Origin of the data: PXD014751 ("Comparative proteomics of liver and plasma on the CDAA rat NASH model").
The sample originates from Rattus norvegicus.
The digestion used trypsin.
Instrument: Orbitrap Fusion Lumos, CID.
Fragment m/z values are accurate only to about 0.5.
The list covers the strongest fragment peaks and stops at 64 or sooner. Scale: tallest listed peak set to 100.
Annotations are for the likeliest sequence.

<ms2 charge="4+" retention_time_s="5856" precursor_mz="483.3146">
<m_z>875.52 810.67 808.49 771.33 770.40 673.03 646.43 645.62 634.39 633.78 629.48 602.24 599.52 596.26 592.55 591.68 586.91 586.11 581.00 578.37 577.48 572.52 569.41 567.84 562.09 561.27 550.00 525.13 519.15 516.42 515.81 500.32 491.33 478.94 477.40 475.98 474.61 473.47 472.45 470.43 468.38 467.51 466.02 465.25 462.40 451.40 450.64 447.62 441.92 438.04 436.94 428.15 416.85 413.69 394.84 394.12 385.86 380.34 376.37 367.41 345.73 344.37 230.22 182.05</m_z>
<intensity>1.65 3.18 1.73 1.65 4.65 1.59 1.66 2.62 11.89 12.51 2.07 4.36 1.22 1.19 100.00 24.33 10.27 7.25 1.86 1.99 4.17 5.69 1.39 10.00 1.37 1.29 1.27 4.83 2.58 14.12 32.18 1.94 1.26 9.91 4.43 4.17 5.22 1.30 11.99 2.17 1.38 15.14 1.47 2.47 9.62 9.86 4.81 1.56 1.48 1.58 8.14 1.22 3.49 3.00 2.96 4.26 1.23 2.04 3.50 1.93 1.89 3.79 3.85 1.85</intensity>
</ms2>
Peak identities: {"376.37": "y1", "416.85": "y3(2+)", "467.51": "y4(2+)", "478.94": "p-H2O(4+)", "515.81": "y5(2+)", "572.52": "y6(2+)", "629.48": "y7(2+)", "770.40": "b5-NH3", "771.33": "b5-NH3 13C"}
Rank 1: (+229.16)-TRVSNLPTVK(+229.16)K(+229.16), 0.99
Theoretical neutral mass: 1929.2344 Da; Explained intensity: 19%; Precursor neutral mass: 1929.229 Da; Residues whose order the peaks leave open: T1-S4, V9-K10